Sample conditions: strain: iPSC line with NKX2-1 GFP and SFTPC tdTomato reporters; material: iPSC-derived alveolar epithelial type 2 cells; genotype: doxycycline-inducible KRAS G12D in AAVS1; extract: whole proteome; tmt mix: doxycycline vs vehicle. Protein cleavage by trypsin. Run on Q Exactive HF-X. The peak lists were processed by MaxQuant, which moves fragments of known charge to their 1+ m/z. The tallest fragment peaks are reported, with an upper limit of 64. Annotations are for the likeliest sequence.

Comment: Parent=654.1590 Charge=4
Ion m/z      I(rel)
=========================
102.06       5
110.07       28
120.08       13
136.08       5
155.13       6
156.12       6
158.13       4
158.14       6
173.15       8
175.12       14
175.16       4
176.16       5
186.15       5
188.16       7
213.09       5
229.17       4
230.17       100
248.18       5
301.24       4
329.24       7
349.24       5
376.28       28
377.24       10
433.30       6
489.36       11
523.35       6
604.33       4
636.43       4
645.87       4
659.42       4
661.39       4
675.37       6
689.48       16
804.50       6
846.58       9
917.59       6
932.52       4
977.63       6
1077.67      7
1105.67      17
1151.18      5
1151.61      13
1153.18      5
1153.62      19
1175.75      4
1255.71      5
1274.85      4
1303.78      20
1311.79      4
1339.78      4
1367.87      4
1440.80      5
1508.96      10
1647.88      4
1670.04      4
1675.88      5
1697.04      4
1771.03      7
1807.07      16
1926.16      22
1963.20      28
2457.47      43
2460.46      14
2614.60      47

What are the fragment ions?
102.06: immonium E | 110.07: immonium H | 120.08: immonium F | 230.17: tag ion | 349.24: a1 | 376.28: y1 | 377.24: b1 | 489.36: y2 | 661.39: b7-H2O²⁺ | 689.48: y4 | 804.50: y5 | 917.59: y6 | 1077.67: a5 | 1105.67: b5 | 1274.85: y7 | 1311.79: a7 | 1339.78: b7 | 1508.96: y9 | 1697.04: b8

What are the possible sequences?
  [TMT6plex]-FLK[TMT6plex]EEPHK[TMT6plex]LDSLLK[TMT6plex] (near certain, 99%)